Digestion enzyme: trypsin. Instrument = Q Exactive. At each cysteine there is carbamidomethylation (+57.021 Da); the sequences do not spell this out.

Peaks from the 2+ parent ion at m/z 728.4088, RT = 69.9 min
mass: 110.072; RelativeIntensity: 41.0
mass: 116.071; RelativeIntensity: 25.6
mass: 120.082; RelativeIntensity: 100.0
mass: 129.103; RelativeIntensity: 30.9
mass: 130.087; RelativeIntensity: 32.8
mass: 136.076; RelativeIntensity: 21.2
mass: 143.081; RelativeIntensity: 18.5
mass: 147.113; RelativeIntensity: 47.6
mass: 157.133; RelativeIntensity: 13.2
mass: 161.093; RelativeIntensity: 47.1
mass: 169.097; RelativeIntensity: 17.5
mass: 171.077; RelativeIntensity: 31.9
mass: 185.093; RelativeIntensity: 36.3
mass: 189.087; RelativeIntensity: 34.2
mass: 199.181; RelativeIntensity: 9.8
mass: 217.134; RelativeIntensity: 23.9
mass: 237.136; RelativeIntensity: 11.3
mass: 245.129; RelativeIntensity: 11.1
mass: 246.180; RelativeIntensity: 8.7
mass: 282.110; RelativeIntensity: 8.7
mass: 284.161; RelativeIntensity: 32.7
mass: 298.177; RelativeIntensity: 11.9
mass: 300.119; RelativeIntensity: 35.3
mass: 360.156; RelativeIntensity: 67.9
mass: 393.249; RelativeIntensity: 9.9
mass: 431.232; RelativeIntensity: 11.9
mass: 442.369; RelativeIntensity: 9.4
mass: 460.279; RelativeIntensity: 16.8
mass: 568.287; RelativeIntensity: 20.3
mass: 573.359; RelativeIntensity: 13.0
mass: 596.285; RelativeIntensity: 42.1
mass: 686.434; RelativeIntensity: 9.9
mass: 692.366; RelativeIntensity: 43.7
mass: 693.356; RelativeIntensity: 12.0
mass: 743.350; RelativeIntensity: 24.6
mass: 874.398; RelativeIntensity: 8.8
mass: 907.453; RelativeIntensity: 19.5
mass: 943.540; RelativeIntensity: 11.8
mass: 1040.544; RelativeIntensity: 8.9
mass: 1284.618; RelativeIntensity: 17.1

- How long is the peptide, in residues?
  Residue count: 13.

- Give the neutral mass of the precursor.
  That works out to 1454.803 Da: (m/z − 1.00728) × 2.

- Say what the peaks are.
  129.103 → y1-H2O
130.087 → y1-NH3
147.113 → y1
185.093 → b2
298.177 → b3
460.279 → y4
573.359 → y5
686.434 → y6
943.540 → y8
1040.544 → y9-NH3

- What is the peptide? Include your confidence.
  (+42.01)-AALTNEQIIEAIK (0.99)

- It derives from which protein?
  Large ribosomal subunit protein bL12 (rplL, A0A0B7GZL7, Treponema phagedenis), residues 2 to 14; the same sequence is also encoded elsewhere (other genes: 1).

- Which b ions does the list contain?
  b2 and b3.

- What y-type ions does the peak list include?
  y1, y4, y5, y6 and y8.